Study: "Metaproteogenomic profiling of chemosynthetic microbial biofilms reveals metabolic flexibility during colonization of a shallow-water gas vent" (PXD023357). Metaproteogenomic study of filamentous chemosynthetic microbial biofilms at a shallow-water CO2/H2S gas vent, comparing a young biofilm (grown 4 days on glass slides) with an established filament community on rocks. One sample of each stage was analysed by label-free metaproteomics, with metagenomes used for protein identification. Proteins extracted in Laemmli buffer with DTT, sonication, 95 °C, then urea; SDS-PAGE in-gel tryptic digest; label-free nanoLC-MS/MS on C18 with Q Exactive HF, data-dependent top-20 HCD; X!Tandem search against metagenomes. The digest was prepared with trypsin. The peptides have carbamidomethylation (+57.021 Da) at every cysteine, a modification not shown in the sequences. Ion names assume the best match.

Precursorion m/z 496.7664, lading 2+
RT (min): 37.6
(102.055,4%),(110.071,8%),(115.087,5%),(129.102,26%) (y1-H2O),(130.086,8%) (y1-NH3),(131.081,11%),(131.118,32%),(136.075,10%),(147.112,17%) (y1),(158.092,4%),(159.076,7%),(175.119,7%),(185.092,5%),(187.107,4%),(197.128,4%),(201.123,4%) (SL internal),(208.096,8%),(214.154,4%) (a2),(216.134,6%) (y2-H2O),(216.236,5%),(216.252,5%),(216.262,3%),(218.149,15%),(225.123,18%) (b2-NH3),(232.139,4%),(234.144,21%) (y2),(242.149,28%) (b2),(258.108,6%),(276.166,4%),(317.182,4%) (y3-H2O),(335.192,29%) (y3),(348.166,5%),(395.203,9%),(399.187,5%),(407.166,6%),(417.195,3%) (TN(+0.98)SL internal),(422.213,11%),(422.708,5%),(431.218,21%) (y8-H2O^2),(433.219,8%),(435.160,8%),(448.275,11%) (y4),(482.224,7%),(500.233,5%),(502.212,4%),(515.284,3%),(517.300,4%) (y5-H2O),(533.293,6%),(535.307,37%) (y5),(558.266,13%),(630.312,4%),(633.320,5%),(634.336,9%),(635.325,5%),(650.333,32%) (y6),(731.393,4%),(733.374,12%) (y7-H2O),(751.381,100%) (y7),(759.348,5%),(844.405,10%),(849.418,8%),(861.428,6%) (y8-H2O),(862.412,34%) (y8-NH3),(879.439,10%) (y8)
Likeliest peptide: IQTN(+0.98)SLTSK [0.99]
Modifications: deamidation on N4
Chemical formula: C41H73N11O17
Monoisotopic mass: 991.5186 Da